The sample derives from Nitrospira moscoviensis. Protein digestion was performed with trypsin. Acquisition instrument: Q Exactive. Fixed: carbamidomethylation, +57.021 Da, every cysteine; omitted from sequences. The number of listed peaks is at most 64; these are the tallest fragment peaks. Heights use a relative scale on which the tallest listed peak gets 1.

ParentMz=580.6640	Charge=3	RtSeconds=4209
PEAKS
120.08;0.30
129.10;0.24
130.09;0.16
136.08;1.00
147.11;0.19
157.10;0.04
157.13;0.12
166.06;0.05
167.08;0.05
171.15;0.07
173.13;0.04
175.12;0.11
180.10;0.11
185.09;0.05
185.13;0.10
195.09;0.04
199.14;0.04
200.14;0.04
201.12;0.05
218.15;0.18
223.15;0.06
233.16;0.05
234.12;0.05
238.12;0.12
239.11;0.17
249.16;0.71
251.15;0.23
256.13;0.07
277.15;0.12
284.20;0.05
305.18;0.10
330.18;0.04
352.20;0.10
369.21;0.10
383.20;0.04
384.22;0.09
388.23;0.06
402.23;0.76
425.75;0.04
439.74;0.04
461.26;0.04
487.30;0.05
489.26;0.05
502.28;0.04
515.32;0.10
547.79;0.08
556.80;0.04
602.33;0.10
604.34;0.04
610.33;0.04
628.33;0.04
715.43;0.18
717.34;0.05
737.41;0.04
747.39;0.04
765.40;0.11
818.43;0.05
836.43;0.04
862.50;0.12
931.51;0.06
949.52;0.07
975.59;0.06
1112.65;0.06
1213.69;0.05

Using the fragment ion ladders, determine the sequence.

Precursor m/z 580.6640, charge 3+, neutral mass 1738.970 Da.

We read the y series from the C-terminus, starting from water plus a proton (19.018):
y1 147.11: +128.09 = K
y2 218.15: +71.04 = A
y3 305.18: +87.03 = S
y4 402.23: +97.05 = P
y5 515.32: +113.09 = L/I
y7 715.43: +200.11 = possibly L/I + S, or T + V
y8 862.50: +147.07 = F
y9 975.59: +113.09 = L/I
y10 1112.65: +137.06 = H
y11 1213.69: +101.04 = T
Going from the last y ion to the whole peptide (MH+): 526.29 = a stretch of undetermined residues

b ladder (N-terminus first), start = proton (1.007):
b2 277.15: +276.14 = possibly L/I + Y
b 628.33: +351.18 = a stretch of undetermined residues
b 765.40: +137.07 = H

From b 277.15, y 1213.69 and the neutral mass: 250.14 = possibly H + L/I

From these steps alone: {276.14}{250.14}THLF{200.11}LPSAK. I and L are not distinguished.

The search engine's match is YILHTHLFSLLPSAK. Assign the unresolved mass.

- YI: calculated 276.147, observed 276.14
- LH: calculated 250.143, observed 250.14
- SL: calculated 200.116, observed 200.11
The peptide's calculated mass is 1738.977 Da.

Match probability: 99%
Labelled peaks: Imm-Y (136.08), y4 (402.23), a2 (249.16), Imm-F (120.08), y1-H2O (129.10), int(LH) (251.15), y1 (147.11), y7 (715.43), y2 (218.15), int(HT) (239.11), y1-NH3 (130.09), int(PSA-H2O) (238.12), y8 (862.50), b2 (277.15), b6 (765.40), y5 (515.32), y3 (305.18), int(LHT) (352.20), y4-H2O (384.22), b9-H2O²⁺ (547.79), int(PSA) (256.13), int(LH-CO) (223.15), y9 (975.59), y10 (1112.65), y11 (1213.69), y2-NH3 (201.12), int(PS-H2O) (167.08), int(LHTH) (489.26), int(PS) (185.09), b6-H2O (747.39), b9²⁺ (556.80), b6²⁺ (383.20), b10-H2O²⁺ (604.34), b7²⁺ (439.74), b5 (628.33), int(PS-CO) (157.10), b5-H2O (610.33), y2-H2O (200.14)